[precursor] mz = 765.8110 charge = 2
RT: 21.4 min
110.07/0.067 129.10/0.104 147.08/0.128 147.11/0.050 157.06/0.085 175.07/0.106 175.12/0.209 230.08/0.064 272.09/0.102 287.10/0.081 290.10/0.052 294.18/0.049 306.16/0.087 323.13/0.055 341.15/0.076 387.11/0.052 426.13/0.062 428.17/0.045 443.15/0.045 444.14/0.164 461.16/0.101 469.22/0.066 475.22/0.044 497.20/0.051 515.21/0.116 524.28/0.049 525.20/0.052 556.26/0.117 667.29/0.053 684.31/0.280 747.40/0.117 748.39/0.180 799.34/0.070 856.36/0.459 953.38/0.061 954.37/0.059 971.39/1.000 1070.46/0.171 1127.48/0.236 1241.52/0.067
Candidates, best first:
1. SSDNGVDGDQSYMR	99%
PTMs: none
Precursor error: +1.4 ppm
Intensity explained: 78%
Bonds covered: 12 of 13
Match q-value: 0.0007
Specificity: one end was not made by the enzyme
Residues whose order the peaks leave open: none
Peak assignments: {"a2": 147.08, "b2-H2O": 157.06, "b2": 175.07, "y1": 175.12, "internal DN": 230.08, "b3-H2O": 272.09, "internal DNG": 287.10, "b3": 290.10, "y2": 306.16, "b4-NH3": 387.11, "b5-H2O": 443.15, "b5-NH3": 444.14, "b5": 461.16, "y3": 469.22, "y4": 556.26, "y5-NH3": 667.29, "y5": 684.31, "y6": 799.34, "y7": 856.36, "y8-H2O": 953.38, "y8-NH3": 954.37, "y8": 971.39, "y9": 1070.46, "y10": 1127.48, "y11": 1241.52}

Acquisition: Digestion: trypsin. Analysis was carried out on Q Exactive.